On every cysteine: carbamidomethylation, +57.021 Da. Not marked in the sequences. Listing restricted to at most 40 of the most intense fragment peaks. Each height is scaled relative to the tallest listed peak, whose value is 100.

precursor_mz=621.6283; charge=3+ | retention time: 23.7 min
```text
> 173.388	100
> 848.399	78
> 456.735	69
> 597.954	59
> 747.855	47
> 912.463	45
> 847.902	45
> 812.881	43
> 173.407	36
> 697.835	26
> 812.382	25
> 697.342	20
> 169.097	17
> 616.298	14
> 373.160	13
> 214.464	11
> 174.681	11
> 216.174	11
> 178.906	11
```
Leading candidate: APAQ(deam)TGQ(deam)ASHPPMTPVDR
Confidence in the match: 90%
PTMs: deamidation on Q4 and deamidation on Q7 | Formula: C78H123N23O28S | Share of listed intensity explained: 66% | Cleavages seen: 6 of 17 | Precursor neutral mass: 1861.863 Da
What each peak is: 169.097 = b2+, 456.735 = y8++, 597.954 = y17+++, 697.342 = y13++, 747.855 = y14++, 812.382 = y15++, 812.881 = y15++ 13C, 847.902 = y16++, 848.399 = y16++ 13C, 912.463 = y8+

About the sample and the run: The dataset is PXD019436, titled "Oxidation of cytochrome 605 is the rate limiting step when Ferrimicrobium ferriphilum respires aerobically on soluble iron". Organism: Ferrimicrobium acidiphilum DSM 19497. Conditions of this sample: run type: fraction series; strain: DSM 19497; material: cells; fraction: basic reverse phase fraction 03. Digestion enzyme: trypsin. Spectra were recorded on Orbitrap Fusion using HCD fragmentation.